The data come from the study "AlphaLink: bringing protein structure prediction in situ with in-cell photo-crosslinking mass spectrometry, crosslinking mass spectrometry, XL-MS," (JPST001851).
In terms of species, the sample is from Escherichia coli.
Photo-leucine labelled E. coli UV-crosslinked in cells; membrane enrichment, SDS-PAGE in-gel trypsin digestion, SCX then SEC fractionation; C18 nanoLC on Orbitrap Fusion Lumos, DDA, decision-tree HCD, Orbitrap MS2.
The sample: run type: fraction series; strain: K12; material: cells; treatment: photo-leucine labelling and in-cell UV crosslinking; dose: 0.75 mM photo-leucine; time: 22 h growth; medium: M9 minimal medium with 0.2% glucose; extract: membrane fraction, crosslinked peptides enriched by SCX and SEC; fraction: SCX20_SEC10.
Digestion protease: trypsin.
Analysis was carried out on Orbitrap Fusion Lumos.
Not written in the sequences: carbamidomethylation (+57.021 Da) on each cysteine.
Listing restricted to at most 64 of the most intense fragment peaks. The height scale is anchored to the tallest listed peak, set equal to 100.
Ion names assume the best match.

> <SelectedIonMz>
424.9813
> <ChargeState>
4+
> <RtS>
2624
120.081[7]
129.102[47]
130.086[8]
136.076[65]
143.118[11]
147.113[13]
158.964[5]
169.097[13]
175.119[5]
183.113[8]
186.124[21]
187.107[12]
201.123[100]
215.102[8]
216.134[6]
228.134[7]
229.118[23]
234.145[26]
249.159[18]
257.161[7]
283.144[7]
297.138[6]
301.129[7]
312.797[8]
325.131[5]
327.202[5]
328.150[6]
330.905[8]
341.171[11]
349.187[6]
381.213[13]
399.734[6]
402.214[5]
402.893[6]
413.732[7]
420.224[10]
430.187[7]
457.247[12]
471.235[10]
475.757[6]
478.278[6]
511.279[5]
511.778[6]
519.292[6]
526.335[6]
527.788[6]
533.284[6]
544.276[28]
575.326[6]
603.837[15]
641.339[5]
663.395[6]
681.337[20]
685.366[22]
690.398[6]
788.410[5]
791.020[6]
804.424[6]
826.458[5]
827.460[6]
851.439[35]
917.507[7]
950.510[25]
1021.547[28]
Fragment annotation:
internal-DL-28 201.123
immonium Y 136.076
y1-18 129.102
y7 851.439
y9 1021.547
y4 544.276
y2 234.145
y8 950.510
internal-DL 229.118
y12^2+ 685.366
internal-GK 186.124
y5 681.337
y11^2+ 603.837
y1 147.113
y3 381.213
a2 187.107
y12^3+ 457.247
y5^2+ 341.171
internal-GLHY 471.235
internal-YGKA 420.224
y1-17 130.086
b2 215.102
internal-GKA 257.161
internal-HY 301.129
internal-AVG 228.134
immonium F 120.081
y2-18 216.134
y11^3+ 402.893
internal-YGK 349.187
y14^3+ 533.284
y10^2+ 575.326
y9^2+ isotope 511.778
y8^2+ 475.757
y9^2+ 511.279
Possible sequences:
  VDLYGKAVGLHYFSK (prob. 0.99)
Theoretical neutral mass: 1695.8984 Da
Mass error: -1.4 ppm
Cleavages seen: 13 of 14
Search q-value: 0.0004
Organism: Escherichia coli